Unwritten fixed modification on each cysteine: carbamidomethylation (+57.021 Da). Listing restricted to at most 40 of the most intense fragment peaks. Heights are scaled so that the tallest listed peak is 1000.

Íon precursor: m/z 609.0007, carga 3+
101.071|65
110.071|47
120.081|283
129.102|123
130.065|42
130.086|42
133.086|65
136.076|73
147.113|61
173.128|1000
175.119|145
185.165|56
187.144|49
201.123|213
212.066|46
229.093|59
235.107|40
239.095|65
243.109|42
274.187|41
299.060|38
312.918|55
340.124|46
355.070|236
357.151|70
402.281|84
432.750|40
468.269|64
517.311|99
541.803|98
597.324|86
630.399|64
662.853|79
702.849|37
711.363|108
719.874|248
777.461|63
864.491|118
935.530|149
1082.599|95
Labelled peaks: 120.081 = Imm-F, 175.119 = y1, 274.187 = y2, 402.281 = y3, 432.750 = y7^2+, 468.269 = y8^2+, 517.311 = y4, 541.803 = y9^2+, 630.399 = y5, 777.461 = y6, 864.491 = y7, 935.530 = y8, 1082.599 = y9
ID: [Carbamyl]-MVLNNKFASFIDKVR 99%
Modified residues: carbamylation on the N-terminus | Matched intensity: 30% | From protein: Keratin, type II cytoskeletal 1b (KRT77, Q7Z794) | Location: 169-183 | Organism: Homo sapiens | Measured neutral mass: 1823.980 Da | Residues whose order the peaks leave open: M1-K6

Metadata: Organism: Homo sapiens. Conditions of this sample: strain: primary erythroid progenitor (CFU-E) cells; material: whole cell lysate; clinical group: healthy donor; treatment: unstimulated, growth factor deprived; method: label-free LC-MS/MS, Q Exactive. MS2 fragmentation method: HCD.